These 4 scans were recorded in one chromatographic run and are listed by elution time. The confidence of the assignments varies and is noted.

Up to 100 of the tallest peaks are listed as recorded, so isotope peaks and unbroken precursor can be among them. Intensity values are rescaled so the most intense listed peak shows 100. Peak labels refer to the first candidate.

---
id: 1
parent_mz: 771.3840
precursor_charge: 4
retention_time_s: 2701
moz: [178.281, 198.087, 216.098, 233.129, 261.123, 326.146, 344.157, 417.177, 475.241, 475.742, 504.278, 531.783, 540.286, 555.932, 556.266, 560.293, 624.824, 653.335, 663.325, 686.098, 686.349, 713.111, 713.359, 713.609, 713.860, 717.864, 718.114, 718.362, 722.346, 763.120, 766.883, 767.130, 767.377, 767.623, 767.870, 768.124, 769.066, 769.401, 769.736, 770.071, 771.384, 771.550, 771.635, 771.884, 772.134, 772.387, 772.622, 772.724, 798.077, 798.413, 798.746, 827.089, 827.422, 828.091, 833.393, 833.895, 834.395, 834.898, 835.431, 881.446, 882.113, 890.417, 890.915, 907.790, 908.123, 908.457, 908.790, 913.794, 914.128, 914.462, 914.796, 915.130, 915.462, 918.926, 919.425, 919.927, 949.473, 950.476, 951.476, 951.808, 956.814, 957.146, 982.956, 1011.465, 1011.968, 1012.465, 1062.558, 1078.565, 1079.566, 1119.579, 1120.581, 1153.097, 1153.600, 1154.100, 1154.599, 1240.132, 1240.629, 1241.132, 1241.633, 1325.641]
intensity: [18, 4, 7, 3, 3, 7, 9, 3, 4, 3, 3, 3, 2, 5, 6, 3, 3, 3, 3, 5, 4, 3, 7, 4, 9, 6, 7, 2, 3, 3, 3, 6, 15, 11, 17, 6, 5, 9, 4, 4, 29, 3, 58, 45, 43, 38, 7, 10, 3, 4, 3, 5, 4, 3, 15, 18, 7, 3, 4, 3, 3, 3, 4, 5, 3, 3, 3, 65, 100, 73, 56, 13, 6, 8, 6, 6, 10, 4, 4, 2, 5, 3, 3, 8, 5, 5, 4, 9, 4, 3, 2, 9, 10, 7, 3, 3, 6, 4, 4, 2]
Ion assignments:
m/z 1078.565: y10+
m/z 1153.097: y21++
m/z 769.066: y21+++
m/z 798.077: y22+++ +S
m/z 1240.132: y23++ +S
m/z 827.089: y23+++
m/z 881.446: y24+++ +Y
m/z 913.794: y25+++ +P
m/z 216.098: b2+ +NT
m/z 344.157: b3+ +Q
m/z 198.087: b2-H2O+
m/z 326.146: b3-H2O+
m/z 766.883: p-H2O++++
m/z 767.130: p-NH3++++
m/z 771.384: p++++
m/z 767.377: p-NH3++++ M+1
m/z 767.623: p-NH3++++ M+2
m/z 767.870: p-NH3++++ M+3
m/z 769.401: y21+++ M+1
m/z 769.736: y21+++ M+2
m/z 770.071: y21+++ M+3
m/z 771.635: p++++ M+1
m/z 771.884: p++++ M+2
m/z 772.134: p++++ M+3
m/z 798.413: y22+++ M+1
m/z 798.746: y22+++ M+2
m/z 827.422: y23+++ M+1
m/z 914.128: y25+++ M+1
m/z 914.462: y25+++ M+2
m/z 914.796: y25+++ M+3
m/z 1079.566: y10+ M+1
m/z 1153.600: y21++ M+1
m/z 1154.100: y21++ M+2
m/z 1154.599: y21++ M+3
m/z 1240.629: y23++ M+1
m/z 1241.132: y23++ M+2
m/z 1241.633: y23++ M+3
Candidate: NTQPYSSPC[+71.0371]AGSIFRNPLPNHAGNLVEK
Conf.: 0.90
Protein: UDP-N-acetylenolpyruvoylglucosamine reductase (murB, P18579)

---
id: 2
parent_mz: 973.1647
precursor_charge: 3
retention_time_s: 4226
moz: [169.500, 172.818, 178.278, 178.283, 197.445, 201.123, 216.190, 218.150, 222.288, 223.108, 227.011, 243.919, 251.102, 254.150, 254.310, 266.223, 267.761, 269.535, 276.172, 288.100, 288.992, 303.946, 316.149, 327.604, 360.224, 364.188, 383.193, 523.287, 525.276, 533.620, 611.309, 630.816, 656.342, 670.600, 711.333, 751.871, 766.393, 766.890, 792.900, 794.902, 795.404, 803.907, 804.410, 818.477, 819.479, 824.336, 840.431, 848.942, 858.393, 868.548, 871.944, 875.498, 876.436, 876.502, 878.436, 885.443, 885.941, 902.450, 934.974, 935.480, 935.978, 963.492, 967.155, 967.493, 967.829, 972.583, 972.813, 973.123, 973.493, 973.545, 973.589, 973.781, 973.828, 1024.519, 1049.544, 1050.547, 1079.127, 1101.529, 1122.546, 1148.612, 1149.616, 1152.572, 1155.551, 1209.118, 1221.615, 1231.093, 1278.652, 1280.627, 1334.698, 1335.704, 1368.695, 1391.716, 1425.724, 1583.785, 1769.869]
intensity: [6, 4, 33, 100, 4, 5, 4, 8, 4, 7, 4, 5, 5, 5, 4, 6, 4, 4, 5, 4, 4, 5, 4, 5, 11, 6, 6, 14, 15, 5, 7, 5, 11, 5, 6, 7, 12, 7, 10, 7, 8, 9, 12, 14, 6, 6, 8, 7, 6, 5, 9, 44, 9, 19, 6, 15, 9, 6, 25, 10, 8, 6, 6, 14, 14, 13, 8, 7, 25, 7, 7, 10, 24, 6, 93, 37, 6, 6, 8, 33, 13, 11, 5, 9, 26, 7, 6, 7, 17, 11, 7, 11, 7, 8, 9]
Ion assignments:
m/z 218.150: y2+ +AK
m/z 360.224: y4+ +AA
m/z 523.287: y5+ +Y
m/z 818.477: y8+ +PVV
m/z 875.498: y9+ +G
m/z 1049.544: y10+ +C[+71.0371]
m/z 525.276: y10++
m/z 1148.612: y11+ +V
m/z 656.342: y12++ +Y
m/z 1368.695: y13+ +G
m/z 1425.724: y14+ +G
m/z 1583.785: y16+ +GT
m/z 848.942: y17++ +I
m/z 251.102: b2+ +SY
m/z 364.188: b3+ +L
m/z 711.333: b6+ +AEF
m/z 1122.546: b10+
m/z 1221.615: b11+ +V
m/z 611.309: b11++
m/z 1334.698: b12+ +I
m/z 1391.716: b13+ +G
m/z 803.907: b16++ +TGG
m/z 1769.869: b17+ +Y
m/z 885.443: b17++
m/z 934.974: b18++ +V
m/z 201.123: y2-NH3+
m/z 840.431: y17-NH3++
m/z 766.393: b15-H2O++
m/z 794.902: b16-H2O++
m/z 876.436: b17-H2O++
m/z 223.108: a2+
m/z 967.155: p-H2O+++
m/z 967.493: p-NH3+++
m/z 254.150: internal-GPV
m/z 276.172: internal-FK
m/z 383.193: internal-PDAV
m/z 766.890: b15-H2O++ M+1
m/z 795.404: b16-H2O++ M+1
m/z 804.410: b16++ M+1
m/z 819.479: y8+ M+1
m/z 876.502: y9+ M+1
m/z 885.941: b17++ M+1
m/z 935.480: b18++ M+1
m/z 935.978: b18++ M+2
m/z 967.829: p-NH3+++ M+1
m/z 1050.547: y10+ M+1
m/z 1149.616: y11+ M+1
m/z 1335.704: b12+ M+1
Candidate: SYLAEFKPDAVIGTGGYVC[+71.0371]GPVVYAAAK
Conf.: 0.90
Protein: UDP-N-acetylglucosamine--N-acetylmuramyl-(pentapeptide) pyrophosphoryl-undecaprenol N-acetylglucosamine transferase (murG, P37585)

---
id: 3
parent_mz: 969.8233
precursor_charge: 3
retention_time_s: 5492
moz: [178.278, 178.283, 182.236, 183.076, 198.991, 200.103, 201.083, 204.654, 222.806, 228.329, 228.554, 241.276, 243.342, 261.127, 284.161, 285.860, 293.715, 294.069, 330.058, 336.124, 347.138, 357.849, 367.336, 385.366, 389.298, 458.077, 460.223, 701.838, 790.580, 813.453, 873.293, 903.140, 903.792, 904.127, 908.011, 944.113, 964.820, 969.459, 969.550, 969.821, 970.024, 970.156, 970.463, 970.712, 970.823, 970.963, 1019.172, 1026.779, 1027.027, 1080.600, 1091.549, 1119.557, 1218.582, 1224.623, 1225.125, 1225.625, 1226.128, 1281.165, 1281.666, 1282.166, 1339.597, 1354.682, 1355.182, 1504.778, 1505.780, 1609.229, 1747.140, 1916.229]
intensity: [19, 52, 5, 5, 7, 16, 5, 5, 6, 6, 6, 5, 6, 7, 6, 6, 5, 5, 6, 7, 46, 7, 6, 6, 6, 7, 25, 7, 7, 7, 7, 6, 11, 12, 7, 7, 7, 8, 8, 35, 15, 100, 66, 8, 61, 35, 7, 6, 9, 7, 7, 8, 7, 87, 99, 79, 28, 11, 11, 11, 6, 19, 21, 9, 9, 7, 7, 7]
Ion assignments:
m/z 1091.549: y9+
m/z 1504.778: y14+
m/z 1119.557: y21++
m/z 1224.623: y23++ +PL
m/z 1281.165: y24++ +L
m/z 1354.682: y25++ +M(+15.99)
m/z 200.103: b2+ +AQ
m/z 347.138: b3+ +M(+15.99)
m/z 460.223: b4+ +L
m/z 183.076: b2-NH3+
m/z 969.821: p+++
m/z 261.127: internal-M(+15.99)L
m/z 970.156: p+++ M+1
m/z 1225.125: y23++ M+1
m/z 1225.625: y23++ M+2
m/z 1226.128: y23++ M+3
m/z 1281.666: y24++ M+1
m/z 1282.166: y24++ M+2
m/z 1355.182: y25++ M+1
m/z 1505.780: y14+ M+1
Candidate: AQM(+15.99)LPLADTFADIGATIADNFQTNKPK
Conf.: 0.60

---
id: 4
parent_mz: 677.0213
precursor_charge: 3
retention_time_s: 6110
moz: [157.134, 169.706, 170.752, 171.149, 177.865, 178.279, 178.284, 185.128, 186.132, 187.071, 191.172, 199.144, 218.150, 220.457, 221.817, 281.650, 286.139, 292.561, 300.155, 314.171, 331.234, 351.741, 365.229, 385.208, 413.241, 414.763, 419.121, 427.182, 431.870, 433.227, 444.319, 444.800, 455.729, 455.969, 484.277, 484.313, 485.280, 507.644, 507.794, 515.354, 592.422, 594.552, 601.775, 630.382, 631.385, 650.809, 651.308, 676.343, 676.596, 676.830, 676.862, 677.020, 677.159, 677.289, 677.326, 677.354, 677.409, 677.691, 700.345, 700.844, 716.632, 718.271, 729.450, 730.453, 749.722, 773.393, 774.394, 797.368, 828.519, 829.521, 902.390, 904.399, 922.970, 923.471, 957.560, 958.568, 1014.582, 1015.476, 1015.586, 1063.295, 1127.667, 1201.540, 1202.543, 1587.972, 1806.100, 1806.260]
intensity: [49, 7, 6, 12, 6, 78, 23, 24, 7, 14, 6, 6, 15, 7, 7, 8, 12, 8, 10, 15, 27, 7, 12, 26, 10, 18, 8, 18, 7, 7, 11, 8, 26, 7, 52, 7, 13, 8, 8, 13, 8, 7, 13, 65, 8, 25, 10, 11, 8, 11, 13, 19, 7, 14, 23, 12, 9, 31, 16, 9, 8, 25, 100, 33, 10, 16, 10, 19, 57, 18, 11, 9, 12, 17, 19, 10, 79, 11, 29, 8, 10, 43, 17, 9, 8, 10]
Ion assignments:
m/z 218.150: y2+ +AK
m/z 331.234: y3+ +L
m/z 444.319: y4+ +I
m/z 515.354: y5+ +A
m/z 630.382: y6+ +D
m/z 729.450: y7+ +V
m/z 365.229: y7++
m/z 828.519: y8+ +V
m/z 414.763: y8++
m/z 957.560: y9+ +E
m/z 1014.582: y10+ +G
m/z 507.794: y10++
m/z 1127.667: y11+ +L
m/z 773.393: y14++ +DEC[+71.0371]
m/z 922.970: y17++ +EAV
m/z 185.128: b2+ +AI
m/z 314.171: b3+ +E
m/z 385.208: b4+ +A
m/z 484.277: b5+ +V
m/z 902.390: b8+ +DEC[+71.0371]
m/z 1015.476: b9+ +L
m/z 1201.540: b11+ +GE
m/z 157.134: a2+
m/z 677.020: p+++
m/z 171.149: internal-VV-CO
m/z 187.071: internal-GE
m/z 199.144: internal-VV
m/z 286.139: internal-AVD
m/z 300.155: internal-EAV
m/z 413.241: internal-IEAV
m/z 419.121: internal-DEC[+71.0371]
m/z 186.132: b2+ M+1
m/z 485.280: b5+ M+1
m/z 631.385: y6+ M+1
m/z 730.453: y7+ M+1
m/z 829.521: y8+ M+1
m/z 923.471: y17++ M+1
m/z 958.568: y9+ M+1
m/z 1015.586: y10+ M+1
m/z 1202.543: b11+ M+1
Candidate: AIEAVDEC[+71.0371]LGEVVDAILAK
Conf.: 0.90
Protein: 2,3-bisphosphoglycerate-independent phosphoglycerate mutase (gpmI, P39773)

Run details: The sample was prepared from Bacillus subtilis subsp. subtilis str. 168. Sample conditions: strain: 168; material: cells, soluble proteome; treatment: in-cell crosslinking with DSSO; extract: crosslinked peptides enriched by cation exchange and size exclusion chromatography. Peptides were produced with trypsin as the protease. Spectra were acquired on Orbitrap Fusion Lumos.